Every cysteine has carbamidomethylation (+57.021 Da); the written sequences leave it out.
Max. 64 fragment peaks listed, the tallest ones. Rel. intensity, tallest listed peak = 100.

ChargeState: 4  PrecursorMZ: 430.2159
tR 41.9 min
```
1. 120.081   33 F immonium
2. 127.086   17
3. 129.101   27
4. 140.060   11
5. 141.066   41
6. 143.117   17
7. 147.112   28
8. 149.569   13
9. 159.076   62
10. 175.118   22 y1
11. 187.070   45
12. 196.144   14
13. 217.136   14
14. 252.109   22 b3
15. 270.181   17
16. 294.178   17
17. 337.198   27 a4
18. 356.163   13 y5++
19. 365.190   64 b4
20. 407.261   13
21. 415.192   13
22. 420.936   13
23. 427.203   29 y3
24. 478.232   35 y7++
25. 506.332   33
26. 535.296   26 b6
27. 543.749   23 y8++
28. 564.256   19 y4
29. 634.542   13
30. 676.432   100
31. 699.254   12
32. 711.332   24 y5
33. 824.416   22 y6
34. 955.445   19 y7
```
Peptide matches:
1. HGGILGPMMIFHHDR [firm, 99%]
Modifications: none; Elemental formula: C76H116N24O18S2; Theoretical neutral mass: 1716.8341 Da; Mass error: +0.2 ppm; Matched intensity: 42%; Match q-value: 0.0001; Source protein: Dimethylglycine dehydrogenase, mitochondrial (CELE_Y37E3.17, A0A486WWC6); Protein positions: 549-563; Organism: Caenorhabditis elegans; Neutral mass: 1716.834 Da; Stretches of unproven order: H1-G3, L5-G6, H13-D14

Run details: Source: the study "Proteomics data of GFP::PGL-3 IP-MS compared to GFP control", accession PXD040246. Sample: Caenorhabditis elegans. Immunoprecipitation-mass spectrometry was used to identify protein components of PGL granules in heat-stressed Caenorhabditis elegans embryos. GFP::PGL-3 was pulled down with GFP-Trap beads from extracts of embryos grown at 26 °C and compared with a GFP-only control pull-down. Conditions of this sample: material: embryos; treatment: heat stress (26 °C); extract: GFP-Trap immunoprecipitation. Protease for the digest: trypsin. Measured on Orbitrap Exploris 480 (HCD).